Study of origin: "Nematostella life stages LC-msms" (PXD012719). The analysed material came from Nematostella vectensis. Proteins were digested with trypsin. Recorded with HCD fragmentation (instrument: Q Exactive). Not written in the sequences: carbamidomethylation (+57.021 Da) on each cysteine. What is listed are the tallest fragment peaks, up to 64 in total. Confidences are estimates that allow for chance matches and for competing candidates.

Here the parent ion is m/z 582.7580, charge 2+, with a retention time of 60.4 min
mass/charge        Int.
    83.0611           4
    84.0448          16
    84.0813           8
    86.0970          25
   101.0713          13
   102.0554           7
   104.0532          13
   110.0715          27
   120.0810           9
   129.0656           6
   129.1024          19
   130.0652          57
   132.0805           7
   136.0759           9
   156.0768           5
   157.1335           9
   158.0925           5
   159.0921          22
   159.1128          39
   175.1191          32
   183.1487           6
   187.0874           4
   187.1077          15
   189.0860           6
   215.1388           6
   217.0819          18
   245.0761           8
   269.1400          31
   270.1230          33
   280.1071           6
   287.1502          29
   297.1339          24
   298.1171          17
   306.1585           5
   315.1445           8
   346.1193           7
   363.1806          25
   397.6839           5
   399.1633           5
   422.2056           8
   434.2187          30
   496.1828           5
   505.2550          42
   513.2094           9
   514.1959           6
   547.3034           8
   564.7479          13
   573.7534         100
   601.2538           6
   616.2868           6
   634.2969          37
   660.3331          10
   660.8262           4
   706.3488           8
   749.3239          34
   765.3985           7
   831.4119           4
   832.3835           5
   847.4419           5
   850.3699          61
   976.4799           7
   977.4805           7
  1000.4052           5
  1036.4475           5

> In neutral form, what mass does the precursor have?
1163.501 Da, i.e. (m/z − 1.00728) × 2.

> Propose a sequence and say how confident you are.
QWTDEAAGMR
Confidence in the match: 99%
Next best: none

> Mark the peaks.
84.0448 (E-H2O immonium), 101.0713 (a1), 102.0554 (E immonium), 104.0532 (M immonium), 129.0656 (AG internal), 158.0925 (y1-NH3), 159.0921 (W immonium), 175.1191 (y1), 189.0860 (TD-CO internal), 217.0819 (TD internal), 245.0761 (DE internal), 287.1502 (a2), 297.1339 (b2-H2O), 298.1171 (b2-NH3), 306.1585 (y2), 315.1445 (b2), 363.1806 (y3), 399.1633 (b3-NH3), 434.2187 (y4), 505.2550 (y5), 513.2094 (b4-H2O), 514.1959 (b4-NH3), 573.7534 (precursor-H2O++), 616.2868 (y6-H2O), 634.2969 (y6), 749.3239 (y7), 850.3699 (y8), 1036.4475 (y9)

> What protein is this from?
NodB homology domain-containing protein (NEMVEDRAFT_v1g140878, A7T0W4), residues 112 to 121.